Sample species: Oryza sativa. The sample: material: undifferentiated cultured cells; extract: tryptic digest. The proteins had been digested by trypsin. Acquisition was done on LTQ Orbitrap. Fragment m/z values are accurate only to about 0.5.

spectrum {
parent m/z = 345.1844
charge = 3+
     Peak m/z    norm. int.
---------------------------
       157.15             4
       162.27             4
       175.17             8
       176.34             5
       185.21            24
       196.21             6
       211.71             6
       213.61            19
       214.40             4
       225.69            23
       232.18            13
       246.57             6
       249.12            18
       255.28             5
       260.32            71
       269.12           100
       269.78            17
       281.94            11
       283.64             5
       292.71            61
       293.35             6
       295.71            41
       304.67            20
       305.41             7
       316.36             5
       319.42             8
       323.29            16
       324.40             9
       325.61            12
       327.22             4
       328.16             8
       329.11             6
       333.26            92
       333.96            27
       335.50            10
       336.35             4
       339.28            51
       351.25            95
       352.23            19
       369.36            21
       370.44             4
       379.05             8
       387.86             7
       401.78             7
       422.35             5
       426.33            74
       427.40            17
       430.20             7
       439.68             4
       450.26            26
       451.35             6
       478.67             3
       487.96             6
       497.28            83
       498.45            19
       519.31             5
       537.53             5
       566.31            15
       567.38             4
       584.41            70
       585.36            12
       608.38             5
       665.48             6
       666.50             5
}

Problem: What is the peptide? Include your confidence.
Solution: RGHVSAGHGR (prob. 99%)

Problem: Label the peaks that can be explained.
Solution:
269.12,b5^2+
351.25,b3
497.28,y5
426.33,y4
260.32,b5-H2O^2+
584.41,y6
292.71,y6^2+
339.28,p-H2O^3+
295.71,b6-H2O^2+
450.26,b4
185.21,y3^2+
225.69,b4^2+
369.36,y3
304.67,b6^2+
352.23,b3 M+1
498.45,y5 M+1
249.12,y5^2+
427.40,y4 M+1
323.29,a3
232.18,y2
585.36,y6 M+1
175.17,y1
451.35,b4 M+1
196.21,b2-H2O
608.38,b6
370.44,y3 M+1

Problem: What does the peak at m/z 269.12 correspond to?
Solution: At m/z 269.12 the ion is b5^2+, which denotes the first 5 residues (RGHVS), charge 2+.